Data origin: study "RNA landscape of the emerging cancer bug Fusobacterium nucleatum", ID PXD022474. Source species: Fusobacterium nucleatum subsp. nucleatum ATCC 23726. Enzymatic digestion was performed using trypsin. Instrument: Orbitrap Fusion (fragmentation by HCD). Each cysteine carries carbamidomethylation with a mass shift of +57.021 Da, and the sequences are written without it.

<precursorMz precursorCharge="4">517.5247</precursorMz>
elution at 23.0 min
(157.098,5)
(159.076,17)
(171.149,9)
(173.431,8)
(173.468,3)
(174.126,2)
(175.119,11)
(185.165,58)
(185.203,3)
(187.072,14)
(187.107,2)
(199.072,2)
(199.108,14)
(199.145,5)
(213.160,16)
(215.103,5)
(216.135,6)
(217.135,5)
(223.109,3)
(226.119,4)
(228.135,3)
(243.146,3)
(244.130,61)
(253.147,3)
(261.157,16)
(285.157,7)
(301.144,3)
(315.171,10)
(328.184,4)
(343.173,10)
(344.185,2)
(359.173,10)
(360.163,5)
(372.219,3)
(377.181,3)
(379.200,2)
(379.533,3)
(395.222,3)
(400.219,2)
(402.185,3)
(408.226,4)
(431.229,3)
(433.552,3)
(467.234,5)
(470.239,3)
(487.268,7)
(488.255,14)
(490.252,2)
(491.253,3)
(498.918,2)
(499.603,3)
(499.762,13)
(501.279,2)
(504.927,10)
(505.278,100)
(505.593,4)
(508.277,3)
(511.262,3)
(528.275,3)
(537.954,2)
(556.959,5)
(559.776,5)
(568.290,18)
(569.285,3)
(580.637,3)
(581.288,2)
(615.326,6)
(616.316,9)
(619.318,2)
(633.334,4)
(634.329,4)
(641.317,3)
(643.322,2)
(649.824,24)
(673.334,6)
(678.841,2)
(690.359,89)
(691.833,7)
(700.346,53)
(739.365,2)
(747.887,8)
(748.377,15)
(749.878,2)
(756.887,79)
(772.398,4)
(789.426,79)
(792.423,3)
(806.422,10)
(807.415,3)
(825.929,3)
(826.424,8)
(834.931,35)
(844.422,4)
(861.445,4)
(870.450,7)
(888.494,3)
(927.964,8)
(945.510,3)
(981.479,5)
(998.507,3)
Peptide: LVDAGVLTYHHNLESSRR
Assignment confidence: 0.99
Mods: none | Theoretical neutral mass: 2066.0657 Da | Protein: Biotin synthase (bioB, Q8REU0) | Precursor neutral mass: 2066.070 Da
Fragment assignments:
int. GV	157.098
int. DA-CO	159.076
y1	175.119
a2	185.165
int. DA	187.072
int. VD-CO	187.107
b2	213.160
int. VD	215.103
int. NL	228.135
y4^2+	253.147
b3	328.184
y9^3+	379.200
y9^3+ iso1	379.533
y7^2+	431.229
y10^3+	433.552
y11^3+	467.234
y4-H2O	487.268
y4-NH3	488.255
y8-NH3^2+	491.253
y8^2+	499.762
y12^3+	504.927
y4	505.278
y13^3+	537.954
y14^3+	556.959
y9-NH3^2+	559.776
y9^2+	568.290
y15^3+	580.637
y5-H2O	616.316
y5	634.329
y10-NH3^2+	641.317
y10^2+	649.824
y11-NH3^2+	691.833
y11^2+	700.346
y12-H2O^2+	747.887
y12-NH3^2+	748.377
y12^2+	756.887
y13^2+	806.422
y14-H2O^2+	825.929
y14-NH3^2+	826.424
y14^2+	834.931
y7-NH3	844.422
y7	861.445
y15^2+	870.450
y16^2+	927.964
y8-NH3	981.479
y8	998.507